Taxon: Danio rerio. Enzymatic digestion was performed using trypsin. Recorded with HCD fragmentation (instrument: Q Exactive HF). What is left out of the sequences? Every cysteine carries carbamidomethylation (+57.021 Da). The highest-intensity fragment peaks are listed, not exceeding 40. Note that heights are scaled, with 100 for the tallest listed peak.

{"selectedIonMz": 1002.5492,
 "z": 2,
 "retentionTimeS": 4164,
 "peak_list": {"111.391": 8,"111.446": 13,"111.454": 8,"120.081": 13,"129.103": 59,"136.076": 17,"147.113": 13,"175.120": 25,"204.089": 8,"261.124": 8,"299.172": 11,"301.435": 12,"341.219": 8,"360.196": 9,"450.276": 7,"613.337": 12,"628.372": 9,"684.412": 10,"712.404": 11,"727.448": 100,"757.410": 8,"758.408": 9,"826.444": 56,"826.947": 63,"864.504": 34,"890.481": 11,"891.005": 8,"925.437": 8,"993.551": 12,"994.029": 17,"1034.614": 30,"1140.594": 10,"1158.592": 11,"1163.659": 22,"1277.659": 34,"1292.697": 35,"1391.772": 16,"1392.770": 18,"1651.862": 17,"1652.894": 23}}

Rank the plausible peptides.
(-17.03)-QLKPYVEEGLHPQTIIR
Probability: 0.99
Other candidates: none found

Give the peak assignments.
y1 = 175.12; y6 = 727.45; y7 = 864.50; y9 = 1034.61; y10 = 1163.66; y11 = 1292.70; y12 = 1391.77; y14 = 1651.86; y14^2 = 826.44; y15^2 = 890.48; b4 = 450.28; b5 = 613.34; b6 = 712.40; b10 = 1140.59; b11 = 1277.66; a6 = 684.41; parent-H2O^2 = 993.55; parent-NH3^2 = 994.03; internal PY = 261.12; Y immonium = 136.08; y14^2 iso1 = 826.95; y12 iso1 = 1392.77

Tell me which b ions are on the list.
b4, b5, b6, b10 and b11.

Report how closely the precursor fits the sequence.
From the calculated m/z, 1002.5493, an error of -0.1 ppm follows.

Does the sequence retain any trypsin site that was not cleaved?
Zero.

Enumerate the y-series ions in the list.
y1, y6, y7, y9, y10, y11, y12, y14 and y15.